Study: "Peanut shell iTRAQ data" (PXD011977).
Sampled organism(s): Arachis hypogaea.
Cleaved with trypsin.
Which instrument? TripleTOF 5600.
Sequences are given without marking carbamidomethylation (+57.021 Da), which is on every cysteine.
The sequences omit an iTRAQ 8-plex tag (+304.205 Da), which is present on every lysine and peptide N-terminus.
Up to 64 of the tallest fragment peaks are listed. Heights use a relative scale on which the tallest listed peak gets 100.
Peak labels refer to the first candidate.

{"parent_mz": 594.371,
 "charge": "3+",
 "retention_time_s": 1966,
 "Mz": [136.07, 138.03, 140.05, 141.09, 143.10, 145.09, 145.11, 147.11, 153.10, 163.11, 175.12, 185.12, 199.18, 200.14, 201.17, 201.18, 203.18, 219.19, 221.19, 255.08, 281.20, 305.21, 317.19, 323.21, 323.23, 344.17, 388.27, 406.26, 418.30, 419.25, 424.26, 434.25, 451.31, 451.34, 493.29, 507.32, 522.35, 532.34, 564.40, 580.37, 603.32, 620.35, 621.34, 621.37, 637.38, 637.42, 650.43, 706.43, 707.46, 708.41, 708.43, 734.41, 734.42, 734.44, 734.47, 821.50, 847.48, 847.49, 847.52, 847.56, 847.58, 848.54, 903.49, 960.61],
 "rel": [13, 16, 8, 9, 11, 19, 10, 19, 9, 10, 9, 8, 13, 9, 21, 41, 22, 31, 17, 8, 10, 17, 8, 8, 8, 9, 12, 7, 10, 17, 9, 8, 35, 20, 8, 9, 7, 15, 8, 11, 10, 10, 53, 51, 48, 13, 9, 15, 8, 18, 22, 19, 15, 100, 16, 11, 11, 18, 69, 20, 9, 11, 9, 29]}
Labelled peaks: 580.37 y2; 637.38 y3; 708.43 y4; 821.50 y5; 406.26 b1; 507.32 b2; 621.34 b3; 734.44 b4; 847.52 b5; 960.61 b6; 620.35 y3-NH3
Possible identities:
  TTNLLLLAGEK: tentative
  TTNLLILAGEK: tentative
Mass alone cannot separate the I and L versions.
Neutral mass: 1780.091 Da